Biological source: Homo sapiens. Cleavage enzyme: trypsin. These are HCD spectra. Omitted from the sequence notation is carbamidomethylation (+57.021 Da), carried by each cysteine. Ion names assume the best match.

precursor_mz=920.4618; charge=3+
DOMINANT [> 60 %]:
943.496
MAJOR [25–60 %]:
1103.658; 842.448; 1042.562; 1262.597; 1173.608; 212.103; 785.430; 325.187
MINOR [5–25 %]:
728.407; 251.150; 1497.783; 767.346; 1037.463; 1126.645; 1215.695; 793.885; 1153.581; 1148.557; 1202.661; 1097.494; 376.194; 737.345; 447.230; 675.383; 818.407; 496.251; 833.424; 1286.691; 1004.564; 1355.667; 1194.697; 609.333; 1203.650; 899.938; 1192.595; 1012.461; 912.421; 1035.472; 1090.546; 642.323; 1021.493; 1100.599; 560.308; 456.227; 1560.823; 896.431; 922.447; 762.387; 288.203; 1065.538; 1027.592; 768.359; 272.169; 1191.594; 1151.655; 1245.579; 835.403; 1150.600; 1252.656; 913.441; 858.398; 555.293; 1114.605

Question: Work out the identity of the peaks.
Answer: 376.19 y4 | 447.23 y5 | 560.31 y6 | 728.41 y8 | 785.43 y9 | 842.45 y10 | 943.50 y11 | 1042.56 y12 | 1173.61 y13 | 1286.69 y14 | 1497.78 y16 | 251.15 b2 | 767.35 b7 | 1035.47 b10 | 1148.56 b11 | 1262.60 b12 | 737.35 b14^2+ | 793.89 b15^2+ | 1192.60 b24^2+ | 1245.58 b12-NH3 | 899.94 b17-H2O^2+ | 212.10 int(PN) | 325.19 int(LNP) | 456.23 int(PNLM) | 496.25 int(PNGLN) | 555.29 int(PNLMV)

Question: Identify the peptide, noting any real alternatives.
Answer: {"LHPTSCAPNGLNPNLMVTGGPALAGSGR": "near certain, 99%"}

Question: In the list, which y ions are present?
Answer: y4, y5, y6, y8, y9, y10, y11, y12, y13, y14 and y16.

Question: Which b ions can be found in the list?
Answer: b2, b7, b10, b11, b12, b14, b15 and b24.

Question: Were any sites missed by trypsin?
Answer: No.

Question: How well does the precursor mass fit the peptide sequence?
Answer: Calculation gives m/z 920.4620, hence an error of -0.3 ppm.